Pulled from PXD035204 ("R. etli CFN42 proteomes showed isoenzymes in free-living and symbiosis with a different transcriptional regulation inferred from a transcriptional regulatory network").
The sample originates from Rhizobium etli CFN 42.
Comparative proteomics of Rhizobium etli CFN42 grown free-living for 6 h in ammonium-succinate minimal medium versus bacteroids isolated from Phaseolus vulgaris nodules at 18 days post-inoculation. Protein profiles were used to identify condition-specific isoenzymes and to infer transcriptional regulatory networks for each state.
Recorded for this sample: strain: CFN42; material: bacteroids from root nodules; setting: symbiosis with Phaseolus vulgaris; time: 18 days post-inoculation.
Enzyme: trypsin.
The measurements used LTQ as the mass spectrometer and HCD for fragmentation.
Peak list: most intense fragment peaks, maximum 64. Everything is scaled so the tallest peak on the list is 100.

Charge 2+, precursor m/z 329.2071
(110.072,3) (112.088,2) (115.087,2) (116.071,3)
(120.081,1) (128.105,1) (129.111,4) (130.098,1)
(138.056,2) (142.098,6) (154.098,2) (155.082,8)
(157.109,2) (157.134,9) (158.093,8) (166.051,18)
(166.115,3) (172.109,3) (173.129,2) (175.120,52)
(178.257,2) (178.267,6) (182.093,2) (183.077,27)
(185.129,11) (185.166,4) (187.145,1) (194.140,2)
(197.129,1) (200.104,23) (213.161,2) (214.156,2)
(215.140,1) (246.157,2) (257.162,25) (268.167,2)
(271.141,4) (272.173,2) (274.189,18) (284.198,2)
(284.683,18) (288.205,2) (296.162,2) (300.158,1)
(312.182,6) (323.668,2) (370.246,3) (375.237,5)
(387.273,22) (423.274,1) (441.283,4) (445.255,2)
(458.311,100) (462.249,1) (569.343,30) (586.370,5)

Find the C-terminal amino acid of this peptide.
R, arginine.

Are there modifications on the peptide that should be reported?
Negative.

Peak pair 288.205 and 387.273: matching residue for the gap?
Delta = 99.068; match: valine (V) (residue mass 99.068).

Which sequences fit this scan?
AGAAVIR (prob. 0.99)

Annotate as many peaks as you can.
R-NH3 immonium at 112.088, y1-H2O+ at 157.109, y1-NH3+ at 158.093, a3+ at 172.109, y1+ at 175.120, b3-H2O+ at 182.093, int(VI-CO) at 185.166, b3+ at 200.104, int(VI) at 213.161, b4+ at 271.141, int(AVI) at 284.198, y2+ at 288.205, y3-NH3+ at 370.246, y3+ at 387.273, y4-NH3+ at 441.283, y4+ at 458.311, y6-NH3+ at 569.343, y6+ at 586.370